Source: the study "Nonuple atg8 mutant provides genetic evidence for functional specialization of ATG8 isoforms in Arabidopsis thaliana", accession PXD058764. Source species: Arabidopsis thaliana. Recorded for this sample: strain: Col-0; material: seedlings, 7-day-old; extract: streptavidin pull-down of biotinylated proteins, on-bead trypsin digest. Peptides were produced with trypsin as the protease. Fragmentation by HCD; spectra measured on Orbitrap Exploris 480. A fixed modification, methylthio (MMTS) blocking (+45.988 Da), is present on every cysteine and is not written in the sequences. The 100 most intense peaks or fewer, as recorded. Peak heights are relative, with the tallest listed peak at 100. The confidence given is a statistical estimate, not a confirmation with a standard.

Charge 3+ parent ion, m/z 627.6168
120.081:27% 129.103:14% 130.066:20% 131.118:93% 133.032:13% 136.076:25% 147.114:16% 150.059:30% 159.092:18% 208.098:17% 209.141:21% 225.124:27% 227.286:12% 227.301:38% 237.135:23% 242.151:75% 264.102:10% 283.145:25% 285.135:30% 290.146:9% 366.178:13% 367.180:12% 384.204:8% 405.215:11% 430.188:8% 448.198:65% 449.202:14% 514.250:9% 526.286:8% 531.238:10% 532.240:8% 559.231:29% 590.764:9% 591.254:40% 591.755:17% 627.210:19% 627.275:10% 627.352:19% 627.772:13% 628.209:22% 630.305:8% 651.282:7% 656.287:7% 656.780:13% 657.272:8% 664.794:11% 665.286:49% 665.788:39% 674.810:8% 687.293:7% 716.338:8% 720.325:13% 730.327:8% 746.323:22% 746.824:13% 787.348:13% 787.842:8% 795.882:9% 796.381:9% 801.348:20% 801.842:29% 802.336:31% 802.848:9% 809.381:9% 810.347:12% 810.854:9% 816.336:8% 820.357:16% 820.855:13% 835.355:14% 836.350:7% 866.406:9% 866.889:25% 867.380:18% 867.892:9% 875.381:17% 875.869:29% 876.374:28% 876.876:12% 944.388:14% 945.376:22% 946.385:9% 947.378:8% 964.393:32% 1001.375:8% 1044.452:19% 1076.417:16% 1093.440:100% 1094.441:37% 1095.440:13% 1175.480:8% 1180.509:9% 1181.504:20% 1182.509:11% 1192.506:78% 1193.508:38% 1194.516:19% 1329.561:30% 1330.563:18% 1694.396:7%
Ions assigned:
120.081: imm. F
136.076: imm. Y
150.059: y_1
159.092: imm. W
209.141: int. HV-CO
225.124: b_2-NH3
237.135: int. HV
242.151: b_2
264.102: y_2
285.135: int. FH
366.178: int. HVE
384.204: int. FHV
405.215: b_3
448.198: int. YFH
449.202: int. YFH isotope
656.287: y_10-H2O++
656.780: y_10-NH3++
665.286: y_10++
665.788: y_10++ isotope
716.338: b_11++
720.325: y_5
809.381: b_12++
820.357: y_12++
820.855: y_12++ isotope
835.355: y_6
866.406: b_13++
875.381: y_13-H2O++
875.869: y_13-NH3++
876.374: y_13-NH3++ isotope
876.876: y_13-NH3++ 2nd isotope
964.393: y_7
1076.417: y_8-NH3
1093.440: y_8
1094.441: y_8 isotope
1095.440: y_8 2nd isotope
1175.480: y_9-NH3
1192.506: y_9
1193.508: y_9 isotope
1194.516: y_9 2nd isotope
1329.561: y_10
1330.563: y_10 isotope
Interpretation: LQYFHVEEDRNWNM
Conf.: 0.99
Lower-ranked matches: none close
Mass error: -1.4 ppm | Cleavages seen: 11 of 13 | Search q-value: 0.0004 | Protein match: Phospholipase D alpha 1 (PLDALPHA1, Q38882) | Location: 146-159 | Organism: Arabidopsis thaliana | Observed mass: 1879.829 Da | Order not shown by the fragments: L1-Q2, R10-N11